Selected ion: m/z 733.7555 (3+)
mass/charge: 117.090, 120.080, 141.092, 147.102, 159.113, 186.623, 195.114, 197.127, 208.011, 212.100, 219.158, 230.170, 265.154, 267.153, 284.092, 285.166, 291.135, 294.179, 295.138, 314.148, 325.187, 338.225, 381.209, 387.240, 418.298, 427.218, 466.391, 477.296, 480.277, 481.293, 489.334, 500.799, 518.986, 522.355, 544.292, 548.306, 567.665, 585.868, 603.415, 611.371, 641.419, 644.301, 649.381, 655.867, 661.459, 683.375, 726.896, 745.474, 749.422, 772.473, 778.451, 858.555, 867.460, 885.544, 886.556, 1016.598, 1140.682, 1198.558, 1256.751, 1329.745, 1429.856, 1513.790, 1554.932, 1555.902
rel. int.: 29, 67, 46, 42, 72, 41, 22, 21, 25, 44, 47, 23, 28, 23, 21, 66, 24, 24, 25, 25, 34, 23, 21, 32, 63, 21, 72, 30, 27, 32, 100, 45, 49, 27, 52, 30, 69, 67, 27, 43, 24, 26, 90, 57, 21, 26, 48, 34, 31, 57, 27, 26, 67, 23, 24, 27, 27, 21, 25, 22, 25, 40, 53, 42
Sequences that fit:
  (+304.21)-IAPWIMTPNILPPVSVF 0.99
Elemental formula: C101[13C]7H168N20[15N]2O24S; Error: -2.3 ppm; Share of listed intensity explained: 18%; Bond coverage: 8 of 16; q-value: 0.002; Taxon: Homo sapiens; Measured neutral mass: 2198.245 Da; Stretches of unproven order: P3-W4, T7-L11, P13-S15, V16-F17
Annotated peaks: b2 at 489.33, imm. F at 120.08, b1 at 418.30, b4 at 772.47, b11 at 1554.93, y5 at 548.31, y2 at 265.15, b6 at 1016.60, b5 at 885.54

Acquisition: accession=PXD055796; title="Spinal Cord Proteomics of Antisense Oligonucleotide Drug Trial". Source species: Homo sapiens. Experimental condition: run type: fraction series; material: spinal cord tissue; extract: high-pH reversed-phase peptide fraction; fraction: 62. Protein digestion was performed with trypsin. How were the spectra acquired? On Orbitrap Astral, using HCD.